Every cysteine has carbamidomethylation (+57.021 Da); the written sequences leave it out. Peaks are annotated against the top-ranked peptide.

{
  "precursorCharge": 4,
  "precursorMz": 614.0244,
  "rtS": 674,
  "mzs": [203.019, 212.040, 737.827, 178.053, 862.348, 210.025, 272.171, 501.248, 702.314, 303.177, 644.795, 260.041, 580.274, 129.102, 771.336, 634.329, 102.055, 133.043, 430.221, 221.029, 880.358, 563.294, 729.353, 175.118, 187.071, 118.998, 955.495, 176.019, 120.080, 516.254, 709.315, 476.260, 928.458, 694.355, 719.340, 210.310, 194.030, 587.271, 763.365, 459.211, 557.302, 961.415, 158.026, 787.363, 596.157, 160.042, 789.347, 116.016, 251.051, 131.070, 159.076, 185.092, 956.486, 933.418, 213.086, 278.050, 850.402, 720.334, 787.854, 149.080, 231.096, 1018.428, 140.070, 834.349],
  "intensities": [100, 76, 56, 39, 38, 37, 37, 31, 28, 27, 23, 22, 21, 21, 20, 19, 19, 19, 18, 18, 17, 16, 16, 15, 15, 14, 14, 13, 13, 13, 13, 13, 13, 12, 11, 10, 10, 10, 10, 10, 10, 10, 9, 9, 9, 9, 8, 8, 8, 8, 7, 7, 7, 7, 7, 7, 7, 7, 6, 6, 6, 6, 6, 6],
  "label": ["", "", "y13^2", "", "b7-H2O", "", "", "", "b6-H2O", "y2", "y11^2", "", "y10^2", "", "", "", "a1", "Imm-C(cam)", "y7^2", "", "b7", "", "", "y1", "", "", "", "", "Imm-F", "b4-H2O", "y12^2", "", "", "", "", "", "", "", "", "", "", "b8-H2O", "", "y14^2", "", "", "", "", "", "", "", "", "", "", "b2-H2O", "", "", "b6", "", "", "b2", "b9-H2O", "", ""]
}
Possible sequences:
1. ETFREGCVGEEGQDSRSPEQR, 99%
PTMs: only the fixed ones; Elemental formula: C97H153N33O40S; Precursor error: +0.5 ppm; Explained intensity: 33%; Bonds covered: 10 of 20; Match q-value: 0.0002; From protein: Ciliary microtubule inner protein 4 (Cimip4, Q9D9J2); Measured neutral mass: 2452.068 Da; Order not fixed by the main ion series: E1-T2, F3-G6, G12-D14, S15-E19

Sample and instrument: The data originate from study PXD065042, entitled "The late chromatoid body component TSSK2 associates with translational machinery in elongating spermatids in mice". The sample derives from Mus musculus. The study asks what the late chromatoid body does in elongating mouse spermatids, by identifying proteins that interact with its marker kinase TSSK2. TSSK2 complexes were immunoprecipitated from adult mouse testis lysate in two replicates and compared with a control mouse IgG immunoprecipitation by LC-MS/MS. Sample details: strain: C57BL/6; material: testis lysate; treatment: anti-TSSK2 immunoprecipitation; extract: co-immunoprecipitation on Protein G beads. Cleavage enzyme: trypsin. Fragmentation: HCD; instrument: Q Exactive HF.